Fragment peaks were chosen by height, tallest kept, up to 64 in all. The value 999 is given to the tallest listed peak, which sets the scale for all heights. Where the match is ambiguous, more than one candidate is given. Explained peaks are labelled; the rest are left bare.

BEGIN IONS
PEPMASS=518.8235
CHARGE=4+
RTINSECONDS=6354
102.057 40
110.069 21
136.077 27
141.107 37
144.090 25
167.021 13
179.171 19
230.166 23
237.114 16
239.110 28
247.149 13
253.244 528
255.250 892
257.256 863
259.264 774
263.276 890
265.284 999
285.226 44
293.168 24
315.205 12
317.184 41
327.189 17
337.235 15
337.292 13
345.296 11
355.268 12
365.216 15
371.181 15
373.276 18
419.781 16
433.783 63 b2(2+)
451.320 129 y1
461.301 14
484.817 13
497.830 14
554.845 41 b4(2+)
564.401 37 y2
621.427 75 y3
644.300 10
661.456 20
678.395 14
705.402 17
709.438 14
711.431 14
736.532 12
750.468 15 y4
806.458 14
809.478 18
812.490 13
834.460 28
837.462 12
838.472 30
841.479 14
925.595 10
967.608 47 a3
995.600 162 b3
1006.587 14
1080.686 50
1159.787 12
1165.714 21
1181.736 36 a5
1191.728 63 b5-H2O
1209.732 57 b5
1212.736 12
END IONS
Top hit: [+304.2071]-K[+304.2071]EELTLEGIK[+304.2071] 90%
Modified residues: a TMTpro tag on the N-terminus, a TMTpro tag on K1 and a TMTpro tag on K10; Molecular formula: C75[13C]21H165N15[15N]6O27; Precursor error: -3.0 ppm; Backbone bonds with an ion: 8 of 9; Species: Cricetulus griseus; Order not shown by the fragments: K1-E2

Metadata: The sample was taken from Cricetulus griseus. Conditions of this sample: run type: fraction series; strain: CHO-K1 GS; material: cells; extract: tryptic peptides, high pH reversed-phase fraction; fraction: fraction 3. Protein digestion was performed with trypsin. MS used: timsTOF Pro.